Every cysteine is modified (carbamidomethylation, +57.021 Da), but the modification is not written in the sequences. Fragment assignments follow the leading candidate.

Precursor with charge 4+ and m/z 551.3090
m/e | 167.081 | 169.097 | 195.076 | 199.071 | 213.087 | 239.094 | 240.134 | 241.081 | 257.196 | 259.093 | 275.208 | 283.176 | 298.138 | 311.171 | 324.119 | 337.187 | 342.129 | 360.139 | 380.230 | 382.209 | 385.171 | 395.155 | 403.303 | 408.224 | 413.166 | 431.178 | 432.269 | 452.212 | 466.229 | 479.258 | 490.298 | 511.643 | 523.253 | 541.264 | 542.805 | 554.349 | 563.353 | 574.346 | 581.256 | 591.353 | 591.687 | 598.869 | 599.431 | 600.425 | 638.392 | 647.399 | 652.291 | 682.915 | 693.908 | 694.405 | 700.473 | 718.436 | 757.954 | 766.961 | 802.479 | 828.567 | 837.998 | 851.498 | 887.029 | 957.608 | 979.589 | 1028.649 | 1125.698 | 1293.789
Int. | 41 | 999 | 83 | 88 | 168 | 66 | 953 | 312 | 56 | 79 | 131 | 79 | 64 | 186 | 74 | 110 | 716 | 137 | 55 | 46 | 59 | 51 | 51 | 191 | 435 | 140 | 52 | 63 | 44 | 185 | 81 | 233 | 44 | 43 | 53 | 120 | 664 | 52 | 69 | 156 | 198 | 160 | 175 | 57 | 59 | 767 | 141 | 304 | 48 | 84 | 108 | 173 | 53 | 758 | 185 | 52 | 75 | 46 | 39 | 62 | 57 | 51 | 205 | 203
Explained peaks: {"int AP": 169.097, "int APA": 240.134, "b2-18": 241.081, "y2-18": 257.196, "b2": 259.093, "y2": 275.208, "int PAE": 298.138, "int APAA": 311.171, "int PAAP": 337.187, "b3-18": 342.129, "b3": 360.139, "y3": 403.303, "int PAAPA": 408.224, "b4-18": 413.166, "b4": 431.178, "int PAPAE": 466.229, "int PAAPAA": 479.258, "y15(3+)": 511.643, "y10-18(2+)": 554.349, "y10(2+)": 563.353, "b6-18": 581.256, "y18(3+)": 591.353, "y18(3+) iso1": 591.687, "y11(2+)": 598.869, "y12-18(2+)": 638.392, "y12(2+)": 647.399, "b7-18": 652.291, "y13(2+)": 682.915, "y6": 700.473, "y14(2+)": 718.436, "y15-18(2+)": 757.954, "y15(2+)": 766.961, "y16(2+)": 802.479, "y7": 828.567, "y17(2+)": 837.998, "y8": 957.608, "y9": 1028.649, "y10": 1125.698, "y12": 1293.789}
Assignment: (+42.01)-SETAPAAPAAPAPAEKTPVKKK
Probability: 0.99
Modifications: acetylation on the N-terminus | Elemental formula: C98H164N26O31 | Calculated mass: 2201.2056 Da | Bonds covered: 17 of 21 | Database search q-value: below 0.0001 | Order not fixed by the main ion series: S1-E2, T17-V19

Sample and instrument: The study covers Homo sapiens and Mus musculus. The digest was prepared with trypsin. Instrument | Q Exactive.